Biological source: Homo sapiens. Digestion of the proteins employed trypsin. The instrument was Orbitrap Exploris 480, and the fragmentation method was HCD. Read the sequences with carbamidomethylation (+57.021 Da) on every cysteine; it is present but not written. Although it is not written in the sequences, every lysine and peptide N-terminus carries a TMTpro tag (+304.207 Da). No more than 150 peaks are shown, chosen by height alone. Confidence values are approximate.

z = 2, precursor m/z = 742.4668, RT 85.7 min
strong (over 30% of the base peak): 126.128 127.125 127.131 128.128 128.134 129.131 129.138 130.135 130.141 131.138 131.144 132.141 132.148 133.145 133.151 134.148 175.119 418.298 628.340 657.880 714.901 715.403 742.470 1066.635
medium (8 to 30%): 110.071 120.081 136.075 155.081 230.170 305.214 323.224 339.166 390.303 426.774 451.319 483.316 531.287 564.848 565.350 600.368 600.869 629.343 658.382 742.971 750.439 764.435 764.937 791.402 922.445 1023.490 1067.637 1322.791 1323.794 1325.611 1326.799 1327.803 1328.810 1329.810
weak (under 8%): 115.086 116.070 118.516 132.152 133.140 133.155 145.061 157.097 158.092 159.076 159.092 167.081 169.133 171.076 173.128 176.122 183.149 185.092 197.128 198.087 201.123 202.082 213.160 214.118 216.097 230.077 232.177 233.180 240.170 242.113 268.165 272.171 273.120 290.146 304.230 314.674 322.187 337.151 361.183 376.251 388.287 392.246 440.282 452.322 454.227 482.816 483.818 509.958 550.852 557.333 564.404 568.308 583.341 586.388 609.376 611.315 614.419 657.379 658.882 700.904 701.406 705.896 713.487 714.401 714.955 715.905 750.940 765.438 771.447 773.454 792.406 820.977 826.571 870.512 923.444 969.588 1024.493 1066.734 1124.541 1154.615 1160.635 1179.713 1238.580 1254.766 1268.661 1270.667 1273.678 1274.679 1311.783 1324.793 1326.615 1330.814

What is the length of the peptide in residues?
It contains 11 residues.

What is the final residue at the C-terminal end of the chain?
It is arginine (R).

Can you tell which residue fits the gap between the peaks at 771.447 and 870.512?
Between the peaks lies a gap of 99.065, matching valine (V), for which the residue mass is 99.068.

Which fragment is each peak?
y1 (175.119); y7 (771.447); y8 (870.512); y9 (969.588); y10 (1066.635); b1 (418.298); b3 (614.419); b4 (713.487); b5 (826.571); y1-NH3 (158.092); b9-NH3 (1179.713); a1 (390.303); precursor 2+ (742.470); tag ion (305.214); reporter (126.128); reporter (127.125); reporter (127.131); reporter (128.128); reporter (128.134); reporter (129.131); reporter (129.138); reporter (130.135); reporter (130.141); reporter (131.138); reporter (131.144); reporter (132.141); reporter (132.148); reporter (132.152); reporter (133.140); reporter (133.145); reporter (133.151); reporter (133.155); reporter (134.148); y1 isotope (176.122); precursor 2+ isotope (742.971); y10 isotope (1067.637)

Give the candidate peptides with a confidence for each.
- LPVVLANGQIR | 0.98

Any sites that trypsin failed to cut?
The peptide contains none.

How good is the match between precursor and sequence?
We calculate m/z 742.4676, so the error is -1.1 ppm.

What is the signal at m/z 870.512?
Ion y8 is the peak at m/z 870.512: the last 8 residues (VLANGQIR), charge 1+.